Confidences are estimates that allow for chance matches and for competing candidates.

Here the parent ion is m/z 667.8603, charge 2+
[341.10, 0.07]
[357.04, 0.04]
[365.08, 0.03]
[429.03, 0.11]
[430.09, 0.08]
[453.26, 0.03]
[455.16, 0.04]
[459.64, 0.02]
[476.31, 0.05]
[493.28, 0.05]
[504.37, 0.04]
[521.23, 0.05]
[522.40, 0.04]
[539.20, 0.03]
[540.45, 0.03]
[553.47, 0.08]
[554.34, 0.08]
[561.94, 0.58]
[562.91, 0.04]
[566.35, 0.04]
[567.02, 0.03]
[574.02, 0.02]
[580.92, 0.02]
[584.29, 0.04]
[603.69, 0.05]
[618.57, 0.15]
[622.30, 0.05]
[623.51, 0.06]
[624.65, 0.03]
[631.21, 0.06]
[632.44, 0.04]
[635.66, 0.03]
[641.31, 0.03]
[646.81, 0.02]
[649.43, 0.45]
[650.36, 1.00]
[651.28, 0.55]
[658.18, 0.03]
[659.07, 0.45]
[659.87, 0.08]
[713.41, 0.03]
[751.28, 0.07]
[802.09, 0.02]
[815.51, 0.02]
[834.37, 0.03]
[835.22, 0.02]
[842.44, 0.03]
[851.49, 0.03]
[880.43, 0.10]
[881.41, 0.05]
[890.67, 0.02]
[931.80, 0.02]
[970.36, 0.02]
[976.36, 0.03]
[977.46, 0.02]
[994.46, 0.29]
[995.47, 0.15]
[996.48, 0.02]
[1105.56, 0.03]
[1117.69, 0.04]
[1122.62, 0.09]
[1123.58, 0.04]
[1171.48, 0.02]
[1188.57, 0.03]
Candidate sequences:
1. VLKNEEEQFAK [99%]
Precursor error: +13.7 ppm
Share of listed intensity explained: 41%
Backbone bonds with an ion: 10 of 10
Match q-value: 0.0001
Peaks accounted for: 365.08 y3 | 476.31 y4-NH3 | 493.28 y4 | 561.94 y9^2 | 566.35 b5-H2O | 584.29 b5 | 618.57 y10^2 | 622.30 y5 | 659.07 prec-H2O^2 | 713.41 b6 | 751.28 y6 | 842.44 b7 | 880.43 y7 | 881.41 y7 M+1 | 976.36 y8-H2O | 994.46 y8 | 995.47 y8 M+1 | 1105.56 y9-NH3 | 1117.69 b9 | 1122.62 y9 | 1123.58 y9 M+1 | 1171.48 b10-NH3 | 1188.57 b10

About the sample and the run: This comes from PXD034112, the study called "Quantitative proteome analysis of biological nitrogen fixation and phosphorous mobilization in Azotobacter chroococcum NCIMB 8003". Experimental condition: organism: Azotobacter chroococcum; strain: NCIMB 8003; material: cells. enzyme=trypsin. Run on Orbitrap Fusion, fragmented with CID. Fragment m/z values are accurate only to about 0.5.